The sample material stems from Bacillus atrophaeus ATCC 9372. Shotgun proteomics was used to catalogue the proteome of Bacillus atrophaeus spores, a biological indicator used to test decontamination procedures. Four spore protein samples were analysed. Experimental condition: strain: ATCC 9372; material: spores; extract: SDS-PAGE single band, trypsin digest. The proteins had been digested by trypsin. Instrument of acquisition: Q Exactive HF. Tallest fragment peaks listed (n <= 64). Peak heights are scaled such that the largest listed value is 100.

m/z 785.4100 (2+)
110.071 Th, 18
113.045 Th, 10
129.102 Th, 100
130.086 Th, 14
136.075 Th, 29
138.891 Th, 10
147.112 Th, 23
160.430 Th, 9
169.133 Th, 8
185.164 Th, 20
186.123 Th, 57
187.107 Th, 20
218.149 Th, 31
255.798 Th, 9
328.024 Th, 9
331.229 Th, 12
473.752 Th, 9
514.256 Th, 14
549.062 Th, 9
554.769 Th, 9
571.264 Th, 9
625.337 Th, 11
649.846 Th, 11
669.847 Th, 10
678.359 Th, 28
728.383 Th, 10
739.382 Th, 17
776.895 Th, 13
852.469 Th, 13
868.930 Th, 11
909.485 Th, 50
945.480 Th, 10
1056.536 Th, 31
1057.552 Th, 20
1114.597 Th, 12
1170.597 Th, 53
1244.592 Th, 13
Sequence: DVGKNFGINYMLAK - 99%
Chemical formula: C71H112N18O20S
Calculated mass: 1568.8021 Da
Error: +2.1 ppm
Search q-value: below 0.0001
From protein: Tyrosine--tRNA ligase (tyrS, A0ABM5LZV2)
Residues: 139-152
Protein's organism: Bacillus atrophaeus
Neutral mass: 1568.805 Da
Residues whose order the peaks leave open: D1-V2
Fragment assignments: y1 +K 147.11, y2 +A 218.15, y3 +L 331.23, y5 +YM 625.34, y6 +N 739.38, y7 +I 852.47, y8 +G 909.49, y9 +F 1056.54, y10 +N 1170.60, y11^2+ +K 649.85, y12^2+ +G 678.36, b5 514.26, b9 945.48, b10^2+ +Y 554.77, y1-H2O 129.10, y1-NH3 130.09, y12-NH3^2+ 669.85, a2 187.11, prec-NH3^2+ 776.90, internal GK 186.12, Imm-Y 136.08